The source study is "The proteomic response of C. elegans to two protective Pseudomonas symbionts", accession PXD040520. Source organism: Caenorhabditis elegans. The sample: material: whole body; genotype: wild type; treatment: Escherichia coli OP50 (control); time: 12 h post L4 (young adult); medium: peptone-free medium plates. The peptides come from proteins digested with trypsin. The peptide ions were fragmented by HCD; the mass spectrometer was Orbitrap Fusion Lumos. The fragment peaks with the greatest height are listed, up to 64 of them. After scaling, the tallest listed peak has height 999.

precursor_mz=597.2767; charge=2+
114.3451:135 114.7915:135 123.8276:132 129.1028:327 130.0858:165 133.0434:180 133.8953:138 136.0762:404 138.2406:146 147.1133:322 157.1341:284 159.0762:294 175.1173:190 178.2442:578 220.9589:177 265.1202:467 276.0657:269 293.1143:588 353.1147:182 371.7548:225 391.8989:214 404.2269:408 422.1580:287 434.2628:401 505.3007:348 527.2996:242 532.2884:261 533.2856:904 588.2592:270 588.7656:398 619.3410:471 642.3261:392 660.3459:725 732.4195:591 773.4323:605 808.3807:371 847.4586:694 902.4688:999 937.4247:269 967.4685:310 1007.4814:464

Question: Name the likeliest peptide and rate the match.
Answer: ADC[Carbamidomethyl]DLNASTVK, probability 99%

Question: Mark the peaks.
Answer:
y1-H2O 129.1028
y1-NH3 130.0858
immonium C(cam) 133.0434
y1 147.1133
a2 159.0762
y4 434.2628
y5 505.3007
p-NH3++ 588.7656
y6 619.3410
y7 732.4195
y8 847.4586
y9 1007.4814
Probable co-eluting peptide: YEELQQTAGR, 2+, precursor 597.79. Ions: b2 293.1143, y4 404.2269, b3 422.1580, y5 532.2884, y6 660.3459, y7 773.4323, y8 902.4688